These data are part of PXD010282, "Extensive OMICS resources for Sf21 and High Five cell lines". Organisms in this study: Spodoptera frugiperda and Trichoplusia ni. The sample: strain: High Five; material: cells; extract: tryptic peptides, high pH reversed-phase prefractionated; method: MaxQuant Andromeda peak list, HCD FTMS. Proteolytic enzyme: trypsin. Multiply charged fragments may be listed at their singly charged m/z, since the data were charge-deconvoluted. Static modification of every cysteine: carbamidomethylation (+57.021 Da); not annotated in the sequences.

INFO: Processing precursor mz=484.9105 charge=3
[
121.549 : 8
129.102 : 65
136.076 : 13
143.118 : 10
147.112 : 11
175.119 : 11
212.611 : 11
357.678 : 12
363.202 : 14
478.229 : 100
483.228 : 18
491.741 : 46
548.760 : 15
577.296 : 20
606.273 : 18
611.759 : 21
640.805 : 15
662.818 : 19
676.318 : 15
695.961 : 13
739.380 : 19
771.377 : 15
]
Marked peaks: 175.119 [y1]; 357.678 [y6²⁺]; 363.202 [y3]; 478.229 [y4]; 483.228 [y9-NH3²⁺]; 491.741 [y9²⁺]; 548.760 [y10²⁺]; 577.296 [y5]; 606.273 [y11²⁺]; 662.818 [y12²⁺]; 739.380 [b7]; 771.377 [y7]
What it could be:
1) KLDNPNGHVDTSR, probability 99%
Formula: C59H97N21O22 | Monoisotopic mass: 1451.7117 Da | Backbone bonds with an ion: 10 of 12 | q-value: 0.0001 | Taxon: Trichoplusia ni | Measured neutral mass: 1451.710 Da